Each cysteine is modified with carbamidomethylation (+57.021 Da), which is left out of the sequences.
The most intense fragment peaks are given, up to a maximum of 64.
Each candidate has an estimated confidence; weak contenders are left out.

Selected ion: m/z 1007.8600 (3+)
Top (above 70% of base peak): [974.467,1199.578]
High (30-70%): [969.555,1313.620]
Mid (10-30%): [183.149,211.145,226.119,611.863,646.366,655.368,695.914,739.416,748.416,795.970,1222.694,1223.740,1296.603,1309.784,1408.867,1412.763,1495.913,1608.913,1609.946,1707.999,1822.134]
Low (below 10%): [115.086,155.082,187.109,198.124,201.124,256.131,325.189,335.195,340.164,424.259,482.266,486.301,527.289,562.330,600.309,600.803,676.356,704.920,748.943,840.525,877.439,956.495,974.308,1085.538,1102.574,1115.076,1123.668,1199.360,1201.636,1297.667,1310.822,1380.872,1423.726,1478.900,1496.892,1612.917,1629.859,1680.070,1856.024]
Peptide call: PLNVFRIEPGVSVSLVNPQPSNGHFSTK isolated at M+1 (prob. 85%); PLNVFRIEPGVSVSLVN[Deamidated]PQPSNGHFSTK (prob. 5%)
Either deamidation, or the instrument picked a heavier isotope.
Theoretical neutral mass: 3019.5880 Da
Bonds covered: 15 of 27
Stretches of unproven order: P1-L2, F5-I7, P9-V11, V13-S14, P18-Q19, P20-G23, S26-K28
Annotated peaks, taking the likeliest candidate: 335.195 is y3 | 482.266 is y4 | 974.467 is y9 | 1199.578 is y11 | 1313.620 is y12 | 211.145 is b2 | 325.189 is b3 | 424.259 is b4 | 840.525 is b7 | 969.555 is b8 | 1222.694 is b11 | 611.863 is b11^2+ | 655.368 is b12^2+ | 748.416 is b14^2+ | 1608.913 is b15 | 1707.999 is b16 | 1201.636 is b23^2+ | 1296.603 is y12-17 | 646.366 is b12-18^2+ | 739.416 is b14-18^2+ | 183.149 is a2 | 155.082 is int(PG) | 187.109 is int(VS) | 198.124 is int(PQ-28) | 201.124 is int(SL) | 226.119 is int(PQ) | 340.164 is int(NPQ)

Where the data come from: organism=Homo sapiens. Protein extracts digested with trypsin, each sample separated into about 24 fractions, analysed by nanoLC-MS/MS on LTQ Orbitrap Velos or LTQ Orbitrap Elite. Protease for the digest: trypsin. Precursors were fragmented using HCD.